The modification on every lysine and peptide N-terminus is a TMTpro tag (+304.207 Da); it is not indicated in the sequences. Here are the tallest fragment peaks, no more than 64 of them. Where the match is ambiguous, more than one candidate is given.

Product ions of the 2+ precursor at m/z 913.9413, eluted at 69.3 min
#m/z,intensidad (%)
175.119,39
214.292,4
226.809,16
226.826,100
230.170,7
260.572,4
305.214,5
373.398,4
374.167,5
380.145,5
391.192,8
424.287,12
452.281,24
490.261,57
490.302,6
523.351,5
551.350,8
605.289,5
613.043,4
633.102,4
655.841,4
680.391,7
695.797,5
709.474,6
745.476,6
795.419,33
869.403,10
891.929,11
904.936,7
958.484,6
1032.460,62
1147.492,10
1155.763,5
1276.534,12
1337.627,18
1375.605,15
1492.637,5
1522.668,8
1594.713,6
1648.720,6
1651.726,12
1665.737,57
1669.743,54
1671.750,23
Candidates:
- FVEDYTYDVTDR 0.99
Modifications: only the fixed ones | Theoretical neutral mass: 1825.8695 Da | Intensity explained: 50% | Cleavages seen: 9 of 11 | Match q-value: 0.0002 | From protein: Maltoporin (lamB, Q6MNL8) | Residues whose order the peaks leave open: T6-Y7, T10-D11
Matched peaks:
ion	m/z
y1	175.12
y3	391.19
y4	490.26
y5	605.29
y7	869.40
y8	1032.46
y9	1147.49
y10	1276.53
y11	1375.61
b1	452.28
b2	551.35
b3	680.39
b4	795.42
b5	958.48
b8	1337.63
y3-NH3	374.17
a1	424.29
a2	523.35
precursor-H2O^2	904.94
int(DYT)	380.15
tag ion	305.21

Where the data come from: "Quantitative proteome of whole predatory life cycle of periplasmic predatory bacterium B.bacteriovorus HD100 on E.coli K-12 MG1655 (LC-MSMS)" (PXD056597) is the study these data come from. Sample: Bdellovibrio bacteriovorus HD100. Sample details: strain: HD100 and K-12 MG1655; material: cell pellet; genotype: wild type; medium: Ca/HEPES buffer. The peptides result from digestion with trypsin. The data come from Orbitrap Fusion Lumos.